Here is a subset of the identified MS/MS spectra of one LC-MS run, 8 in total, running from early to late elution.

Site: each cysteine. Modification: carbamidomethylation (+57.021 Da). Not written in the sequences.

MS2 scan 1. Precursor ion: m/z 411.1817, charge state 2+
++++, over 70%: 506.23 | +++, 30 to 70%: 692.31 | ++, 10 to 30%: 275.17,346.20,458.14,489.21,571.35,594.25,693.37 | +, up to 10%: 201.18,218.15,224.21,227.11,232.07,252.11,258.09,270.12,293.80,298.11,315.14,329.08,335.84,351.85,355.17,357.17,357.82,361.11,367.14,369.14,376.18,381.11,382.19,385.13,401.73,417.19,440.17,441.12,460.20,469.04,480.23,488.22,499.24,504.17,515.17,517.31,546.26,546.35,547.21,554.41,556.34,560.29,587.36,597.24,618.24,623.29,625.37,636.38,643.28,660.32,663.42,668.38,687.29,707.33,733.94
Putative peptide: EWCAAGK (prob. 99%)
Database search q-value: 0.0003 | From protein: Pyruvate dehydrogenase E1 component subunit alpha (PDIGIT_LOCUS7555, A0A9W4UF00)
Interpreted peaks: internal-CA (232.07) | y3 (275.17) | b2-H2O (298.11) | y4 (346.20) | b3-H2O (458.14) | y5-NH3 (489.21) | y5 (506.23) | b5 (618.24) | y6 (692.31)

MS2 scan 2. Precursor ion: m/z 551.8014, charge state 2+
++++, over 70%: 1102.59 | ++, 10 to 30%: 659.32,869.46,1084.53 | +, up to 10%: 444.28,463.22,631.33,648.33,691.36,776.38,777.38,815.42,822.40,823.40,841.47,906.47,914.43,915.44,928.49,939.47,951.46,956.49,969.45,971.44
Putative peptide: RVNMSAPLSK (prob. 90%)
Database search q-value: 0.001 | From protein: KOW domain-containing protein (PDIGIT_LOCUS843, A0A9W4XGM4)
Interpreted peaks: y4 (444.28) | a6 (631.33) | b6 (659.32) | a8 (841.47) | b8 (869.46) | y9-H2O (928.49) | b9-NH3 (939.47) | b9 (956.49)

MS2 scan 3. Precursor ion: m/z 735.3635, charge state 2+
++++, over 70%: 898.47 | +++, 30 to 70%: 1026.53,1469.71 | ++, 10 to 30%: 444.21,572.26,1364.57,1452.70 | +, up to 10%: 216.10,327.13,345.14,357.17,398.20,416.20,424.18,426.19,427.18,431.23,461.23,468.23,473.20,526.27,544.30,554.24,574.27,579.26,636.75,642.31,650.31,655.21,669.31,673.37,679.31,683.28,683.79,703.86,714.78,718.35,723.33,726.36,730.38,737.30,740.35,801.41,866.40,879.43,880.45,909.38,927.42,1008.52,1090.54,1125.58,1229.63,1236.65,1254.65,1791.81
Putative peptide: NTEVQPAGEIQQR (prob. 99%)
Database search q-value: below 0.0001 | From protein: Zinc finger ZPR1-type domain-containing protein (PDIGIT_LOCUS540, A0A9W4U1Z1)
Interpreted peaks: b2 (216.10) | b3-H2O (327.13) | b3 (345.14) | internal-EVQ (357.17) | b4-H2O (426.19) | b4-NH3 (427.18) | y3 (431.23) | b4 (444.21) | b5 (572.26) | b6 (669.31) | y5 (673.37) | b7-NH3 (723.33) | precursor-H2O++ (726.36) | y6 (730.38) | b7 (740.35) | y7 (801.41) | y8-H2O (880.45) | y8 (898.47) | b9-NH3 (909.38) | y9-H2O (1008.52) | y9 (1026.53) | y10 (1125.58) | y11-H2O (1236.65) | y11 (1254.65)

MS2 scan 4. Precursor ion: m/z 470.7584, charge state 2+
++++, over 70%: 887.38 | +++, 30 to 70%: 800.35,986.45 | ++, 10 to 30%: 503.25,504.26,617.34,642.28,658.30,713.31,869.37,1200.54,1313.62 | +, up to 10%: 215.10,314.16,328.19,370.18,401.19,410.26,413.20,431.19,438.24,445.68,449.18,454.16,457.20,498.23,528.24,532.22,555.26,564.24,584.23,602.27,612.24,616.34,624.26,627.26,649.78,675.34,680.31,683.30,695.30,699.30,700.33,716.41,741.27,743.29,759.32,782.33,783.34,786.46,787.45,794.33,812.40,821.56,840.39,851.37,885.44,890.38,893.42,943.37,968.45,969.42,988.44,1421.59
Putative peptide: GPAVIPGSSR (prob. 90%)
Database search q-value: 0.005 | From protein: BTB domain-containing protein (PDIGIT_LOCUS10310, A0A9W4UJ93)
Interpreted peaks: y5 (503.25) | y6 (616.34) | y8 (786.46)
Likely also present: VIDVVSSANDHEK/3 at m/z 471.57, with b3 (328.19) | y4 (528.24) | y7 (800.35) | y8 (887.38) | y9 (986.45) | y11 (1200.54)

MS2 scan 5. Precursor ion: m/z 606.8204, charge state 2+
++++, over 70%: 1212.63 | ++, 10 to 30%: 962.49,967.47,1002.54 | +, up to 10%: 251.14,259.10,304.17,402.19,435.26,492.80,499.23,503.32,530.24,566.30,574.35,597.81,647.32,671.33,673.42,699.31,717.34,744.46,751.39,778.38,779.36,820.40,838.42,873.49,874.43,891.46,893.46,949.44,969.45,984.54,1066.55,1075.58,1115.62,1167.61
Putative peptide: HLALMNASEVK (prob. 99%)
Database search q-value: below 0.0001 | From protein: pyridoxal kinase (PDIGIT_LOCUS5166, A0A9W4UCC0)
Interpreted peaks: b3-H2O (304.17) | b4 (435.26) | b5 (566.30) | precursor-H2O++ (597.81) | y6 (647.32) | b7 (751.39) | y7 (778.38) | b8-H2O (820.40) | b8 (838.42) | y8-NH3 (874.43) | y8 (891.46) | b9-H2O (949.44) | y9 (962.49) | b9 (967.47) | b10 (1066.55) | y10 (1075.58) | precursor (1212.63)

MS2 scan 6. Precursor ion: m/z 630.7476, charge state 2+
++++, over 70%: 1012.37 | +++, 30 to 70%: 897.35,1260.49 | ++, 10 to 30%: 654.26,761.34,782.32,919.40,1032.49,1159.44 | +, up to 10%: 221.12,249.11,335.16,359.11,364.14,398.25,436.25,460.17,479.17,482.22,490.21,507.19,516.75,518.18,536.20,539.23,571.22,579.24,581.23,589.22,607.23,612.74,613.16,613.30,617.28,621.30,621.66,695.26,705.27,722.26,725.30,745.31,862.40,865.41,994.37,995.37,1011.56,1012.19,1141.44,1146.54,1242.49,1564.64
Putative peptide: TFDDGADGFCR (prob. 99%)
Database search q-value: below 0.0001 | From protein: Polyketide synthase (PDIGIT_LOCUS13722, A0A9W4USX0)
Interpreted peaks: a2 (221.12) | internal-DDGA (359.11) | b3 (364.14) | b4 (479.17) | y3 (482.22) | b5-H2O (518.18) | b5 (536.20) | y4 (539.23) | y10-H2O++ (571.22) | a6 (579.24) | b6-H2O (589.22) | b6 (607.23) | y5 (654.26) | b7 (722.26) | y6 (725.30) | y7 (782.32) | y8 (897.35) | y9-H2O (994.37) | y9 (1012.37) | y10-H2O (1141.44) | y10 (1159.44) | precursor (1260.49)

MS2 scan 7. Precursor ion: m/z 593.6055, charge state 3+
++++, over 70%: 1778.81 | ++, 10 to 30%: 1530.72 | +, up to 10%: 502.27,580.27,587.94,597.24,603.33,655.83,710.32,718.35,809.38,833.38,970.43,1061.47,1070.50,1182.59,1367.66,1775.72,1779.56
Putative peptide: (pyro)-QHYGQLVHDDTPMVR (prob. 99%)
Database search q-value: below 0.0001 | From protein: Protein phosphatase PP2A regulatory subunit A (PDIGIT_LOCUS5966, A0A9W4UAX8)
Interpreted peaks: y4 (502.27) | precursor-NH3+++ (587.94) | b5 (597.24) | y5 (603.33) | y11++ (655.83) | b6 (710.32) | y6 (718.35) | b7 (809.38) | y7 (833.38) | y8 (970.43) | b9 (1061.47) | y10 (1182.59) | y12 (1367.66) | y13 (1530.72) | precursor (1778.81)

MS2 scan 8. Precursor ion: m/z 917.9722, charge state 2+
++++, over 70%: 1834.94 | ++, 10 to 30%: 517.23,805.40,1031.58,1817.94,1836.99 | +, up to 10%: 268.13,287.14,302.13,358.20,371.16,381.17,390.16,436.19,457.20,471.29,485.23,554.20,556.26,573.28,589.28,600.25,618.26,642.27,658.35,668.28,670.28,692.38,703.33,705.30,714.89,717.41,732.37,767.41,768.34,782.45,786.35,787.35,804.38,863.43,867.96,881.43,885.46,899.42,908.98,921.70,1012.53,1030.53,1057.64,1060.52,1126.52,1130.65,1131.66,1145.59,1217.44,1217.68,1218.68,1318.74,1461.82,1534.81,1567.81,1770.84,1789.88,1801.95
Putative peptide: TEASQTSVILNYGLNPK (prob. 90%)
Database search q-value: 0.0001 | From protein: MHD domain-containing protein (PDIGIT_LOCUS7633, A0A9W4UGH3)
Interpreted peaks: b3 (302.13) | y3 (358.20) | b4-H2O (371.16) | y4 (471.29) | b5 (517.23) | b6-H2O (600.25) | b6 (618.26) | b7 (705.30) | y13-H2O++ (714.89) | y14++ (767.41) | b8-H2O (786.35) | b8-NH3 (787.35) | b8 (804.38) | y7 (805.40) | b9-H2O (899.42) | precursor-H2O++ (908.98) | b10-H2O (1012.53) | b10 (1030.53) | y9 (1031.58) | y10 (1130.65) | y11 (1217.68) | y12 (1318.74) | precursor (1834.94)

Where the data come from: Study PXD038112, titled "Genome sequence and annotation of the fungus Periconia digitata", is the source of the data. Sample origin: Periconia digitata. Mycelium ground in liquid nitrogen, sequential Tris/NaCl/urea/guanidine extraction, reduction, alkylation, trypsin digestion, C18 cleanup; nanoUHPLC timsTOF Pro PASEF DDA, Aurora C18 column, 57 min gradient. Sample conditions: strain: Y3 (CNCM I-4278); material: mycelium. Protein cleavage by trypsin. MS used: timsTOF Pro.